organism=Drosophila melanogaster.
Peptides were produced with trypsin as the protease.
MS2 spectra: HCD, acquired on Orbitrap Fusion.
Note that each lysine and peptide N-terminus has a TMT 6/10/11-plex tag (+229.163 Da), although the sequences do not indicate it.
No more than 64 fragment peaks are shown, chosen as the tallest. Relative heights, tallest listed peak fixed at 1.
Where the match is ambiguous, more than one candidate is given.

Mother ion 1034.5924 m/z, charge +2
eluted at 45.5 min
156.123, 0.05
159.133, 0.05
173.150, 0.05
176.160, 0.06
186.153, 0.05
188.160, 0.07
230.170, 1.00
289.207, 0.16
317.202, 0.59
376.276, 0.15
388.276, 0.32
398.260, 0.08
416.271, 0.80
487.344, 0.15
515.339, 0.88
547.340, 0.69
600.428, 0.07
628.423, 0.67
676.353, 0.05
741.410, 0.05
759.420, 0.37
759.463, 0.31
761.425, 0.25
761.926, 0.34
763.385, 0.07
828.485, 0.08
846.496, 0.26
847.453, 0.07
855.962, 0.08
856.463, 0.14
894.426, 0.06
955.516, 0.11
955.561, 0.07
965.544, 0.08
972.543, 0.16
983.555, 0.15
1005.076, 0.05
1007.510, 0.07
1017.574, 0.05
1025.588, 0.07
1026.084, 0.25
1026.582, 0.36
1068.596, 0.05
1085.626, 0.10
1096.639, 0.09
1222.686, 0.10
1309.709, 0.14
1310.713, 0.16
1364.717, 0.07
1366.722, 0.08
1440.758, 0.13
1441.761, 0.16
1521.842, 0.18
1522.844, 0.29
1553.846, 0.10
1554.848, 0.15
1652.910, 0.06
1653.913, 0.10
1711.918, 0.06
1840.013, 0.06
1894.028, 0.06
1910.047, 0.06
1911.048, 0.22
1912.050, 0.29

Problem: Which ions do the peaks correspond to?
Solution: y1 376.276; y3 547.340; y5 759.420; y7 972.543; y8 1085.626; y9 1222.686; y10 1309.709; y11 1440.758; y12 1553.846; y13 1652.910; b1 317.202; b2 416.271; b3 515.339; b4 628.423; b5 759.463; b6 846.496; b7 983.555; b8 1096.639; b12 1521.842; b12 2+ 761.425; y5-H2O 741.410; y7-NH3 955.516; y8-NH3 1068.596; b2-H2O 398.260; b6-H2O 828.485; b7-H2O 965.544; a1 289.207; a2 388.276; a3 487.344; a4 600.428; a7 955.561; precursor-H2O 2+ 1025.588; precursor-NH3 2+ 1026.084; intact tag 230.170; b12 2+ iso1 761.926; precursor-NH3 2+ iso1 1026.582; y10 iso1 1310.713; y11 iso1 1441.761; b12 iso1 1522.844; y12 iso1 1554.848; y13 iso1 1653.913

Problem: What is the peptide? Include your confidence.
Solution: SVVLMSHLGRPDGNK, probability 0.99

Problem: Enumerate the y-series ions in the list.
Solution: y1, y3, y5, y7, y8, y9, y10, y11, y12 and y13.

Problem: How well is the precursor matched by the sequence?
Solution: The mass error is +1.8 ppm, as the calculated m/z is 1034.5905.